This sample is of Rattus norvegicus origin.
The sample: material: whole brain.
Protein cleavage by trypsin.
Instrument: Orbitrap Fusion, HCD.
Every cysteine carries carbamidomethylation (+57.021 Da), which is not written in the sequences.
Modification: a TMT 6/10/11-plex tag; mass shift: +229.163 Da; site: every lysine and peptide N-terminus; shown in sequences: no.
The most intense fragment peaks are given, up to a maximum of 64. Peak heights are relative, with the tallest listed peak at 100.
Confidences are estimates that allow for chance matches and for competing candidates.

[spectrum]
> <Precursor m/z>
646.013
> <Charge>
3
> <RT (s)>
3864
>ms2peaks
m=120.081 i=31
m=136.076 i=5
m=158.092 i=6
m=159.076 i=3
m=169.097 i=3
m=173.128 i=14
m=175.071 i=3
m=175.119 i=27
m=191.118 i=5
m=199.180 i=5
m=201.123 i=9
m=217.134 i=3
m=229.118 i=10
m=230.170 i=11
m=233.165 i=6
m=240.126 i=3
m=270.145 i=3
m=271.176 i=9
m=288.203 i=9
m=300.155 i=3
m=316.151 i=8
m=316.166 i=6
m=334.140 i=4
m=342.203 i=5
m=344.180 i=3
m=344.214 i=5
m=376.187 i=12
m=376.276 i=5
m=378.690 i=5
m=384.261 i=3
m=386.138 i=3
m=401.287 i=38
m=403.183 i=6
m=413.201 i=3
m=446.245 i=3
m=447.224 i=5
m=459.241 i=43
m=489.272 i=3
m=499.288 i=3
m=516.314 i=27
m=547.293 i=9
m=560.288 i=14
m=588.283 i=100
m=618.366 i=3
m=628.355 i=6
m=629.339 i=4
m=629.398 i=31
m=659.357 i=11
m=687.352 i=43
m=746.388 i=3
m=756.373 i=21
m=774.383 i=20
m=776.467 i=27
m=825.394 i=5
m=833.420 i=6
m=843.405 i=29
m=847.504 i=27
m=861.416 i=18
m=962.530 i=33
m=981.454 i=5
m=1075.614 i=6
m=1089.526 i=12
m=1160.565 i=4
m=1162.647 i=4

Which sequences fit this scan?
NDEVSSLDAFLDLIR
Reliability: near certain

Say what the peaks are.
ion	m/z
immonium F	120.081
y_1-NH3	158.092
SL-CO internal	173.128
SS internal	175.071
y_1	175.119
SL internal	201.123
EV internal	229.118
tag ion	230.170
y_2-NH3	271.176
y_2	288.203
LDA internal	300.155
EVS internal	316.151
DAF internal	334.140
LDL internal	342.203
b_1	344.214
FLD internal	376.187
y_3-NH3	384.261
y_3	401.287
EVSS internal	403.183
LDAF internal	447.224
b_2	459.241
FLDL internal	489.272
y_4-NH3	499.288
y_4	516.314
a_3	560.288
b_3	588.283
y_5	629.398
a_4	659.357
b_4	687.352
a_5	746.388
b_5-H2O	756.373
b_5	774.383
y_6	776.467
a_6	833.420
b_6-H2O	843.405
y_7	847.504
b_6	861.416
y_8	962.530
y_9	1075.614
b_8	1089.526
b_9	1160.565
y_10	1162.647

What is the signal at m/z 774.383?
The peak at m/z 774.383 is assigned to b_5, which represents the first 5 residues (NDEVS), charge 1+.

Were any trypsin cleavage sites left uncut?
It has none.

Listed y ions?
y1, y2, y3, y4, y5, y6, y7, y8, y9 and y10.

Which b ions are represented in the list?
b1, b2, b3, b4, b5, b6, b8 and b9.